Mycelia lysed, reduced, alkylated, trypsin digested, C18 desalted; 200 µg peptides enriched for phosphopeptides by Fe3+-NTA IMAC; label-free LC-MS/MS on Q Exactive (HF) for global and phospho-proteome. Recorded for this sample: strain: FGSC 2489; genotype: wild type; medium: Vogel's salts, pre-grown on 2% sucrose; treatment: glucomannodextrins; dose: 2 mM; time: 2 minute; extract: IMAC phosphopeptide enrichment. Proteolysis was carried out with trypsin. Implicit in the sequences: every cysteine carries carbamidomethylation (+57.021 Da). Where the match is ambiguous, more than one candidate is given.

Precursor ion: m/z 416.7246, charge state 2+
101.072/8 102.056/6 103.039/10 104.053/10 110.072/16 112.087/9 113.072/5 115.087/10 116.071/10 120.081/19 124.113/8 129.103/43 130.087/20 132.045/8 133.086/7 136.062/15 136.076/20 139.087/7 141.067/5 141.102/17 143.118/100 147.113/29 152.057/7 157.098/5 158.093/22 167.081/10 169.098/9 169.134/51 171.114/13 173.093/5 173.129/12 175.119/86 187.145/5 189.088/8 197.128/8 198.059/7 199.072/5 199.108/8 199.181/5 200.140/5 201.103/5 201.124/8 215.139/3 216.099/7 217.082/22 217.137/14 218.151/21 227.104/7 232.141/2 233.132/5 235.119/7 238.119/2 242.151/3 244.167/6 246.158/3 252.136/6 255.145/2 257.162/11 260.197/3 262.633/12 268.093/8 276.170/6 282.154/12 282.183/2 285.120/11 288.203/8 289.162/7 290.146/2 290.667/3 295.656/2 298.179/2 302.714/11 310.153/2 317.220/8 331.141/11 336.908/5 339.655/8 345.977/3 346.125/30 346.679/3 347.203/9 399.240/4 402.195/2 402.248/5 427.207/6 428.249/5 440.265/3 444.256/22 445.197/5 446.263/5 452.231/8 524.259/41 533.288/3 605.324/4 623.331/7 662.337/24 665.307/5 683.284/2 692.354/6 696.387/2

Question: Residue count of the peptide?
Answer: The peptide is 8 residues long.

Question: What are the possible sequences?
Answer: {"GISEEVAK": "near certain"}

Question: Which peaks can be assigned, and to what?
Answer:
* 102.056 = imm. E
* 129.103 = y_1-H2O
* 130.087 = y_1-NH3
* 143.118 = a_2
* 147.113 = y_1
* 171.114 = b_2
* 200.140 = y_2-H2O
* 201.124 = y_2-NH3
* 218.151 = y_2
* 317.220 = y_3
* 346.125 = SEE internal
* 428.249 = y_4-H2O
* 445.197 = SEEV internal
* 446.263 = y_4
* 662.337 = y_6

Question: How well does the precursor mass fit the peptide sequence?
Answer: Against the calculated m/z of 416.7242, the error is +1.0 ppm.

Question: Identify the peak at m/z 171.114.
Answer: The identity of the m/z 171.114 peak is b_2: the first 2 residues (GI), charge 1+.

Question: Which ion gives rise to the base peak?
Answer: At m/z 143.118: a_2, corresponding to the first 2 residues (GI), charge 1+, minus CO.